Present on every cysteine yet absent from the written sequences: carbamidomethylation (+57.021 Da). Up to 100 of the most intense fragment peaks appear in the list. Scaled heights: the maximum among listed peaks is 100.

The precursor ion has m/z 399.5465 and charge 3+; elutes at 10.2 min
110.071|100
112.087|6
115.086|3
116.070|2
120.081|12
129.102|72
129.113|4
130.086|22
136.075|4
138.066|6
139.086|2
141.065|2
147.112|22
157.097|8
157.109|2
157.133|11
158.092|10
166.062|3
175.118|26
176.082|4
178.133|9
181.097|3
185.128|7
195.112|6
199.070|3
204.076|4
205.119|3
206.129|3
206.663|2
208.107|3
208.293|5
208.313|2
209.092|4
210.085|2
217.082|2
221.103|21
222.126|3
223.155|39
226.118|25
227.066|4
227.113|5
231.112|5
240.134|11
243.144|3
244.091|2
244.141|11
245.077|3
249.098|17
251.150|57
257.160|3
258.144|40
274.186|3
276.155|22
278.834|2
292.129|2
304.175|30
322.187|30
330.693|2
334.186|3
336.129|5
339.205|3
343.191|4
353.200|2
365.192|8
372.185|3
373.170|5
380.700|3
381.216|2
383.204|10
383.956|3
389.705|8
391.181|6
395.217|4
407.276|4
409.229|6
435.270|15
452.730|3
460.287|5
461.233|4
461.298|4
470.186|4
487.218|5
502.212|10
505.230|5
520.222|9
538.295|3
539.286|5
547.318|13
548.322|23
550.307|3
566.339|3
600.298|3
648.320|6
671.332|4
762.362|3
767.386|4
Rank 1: HLALNKEDEK [99%]
Theoretical neutral mass: 1195.6197 Da | Bonds covered: 8 of 9 | Measured neutral mass: 1195.618 Da | Residues whose order the peaks leave open: H1-L2
Fragment annotation: 110.071 = Imm-H; 129.102 = y1-H2O; 130.086 = y1-NH3; 147.112 = y1; 157.133 = internal LA-CO; 185.128 = internal LA; 217.082 = internal ED-CO; 223.155 = a2; 227.066 = internal ED-H2O; 243.144 = internal NK; 245.077 = internal ED; 251.150 = b2; 258.144 = y2-H2O; 276.155 = y2; 304.175 = b3-H2O; 322.187 = b3; 330.693 = b6-NH3(2+); 339.205 = b6(2+); 372.185 = internal NKE; 373.170 = y3-H2O; 391.181 = y3; 395.217 = b7-NH3(2+); 407.276 = a4; 435.270 = b4; 452.730 = b8-NH3(2+); 502.212 = y4-H2O; 520.222 = y4; 648.320 = y5; 762.362 = y6

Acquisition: The digest was prepared with trypsin. The measurements used Q Exactive as the mass spectrometer and HCD for fragmentation.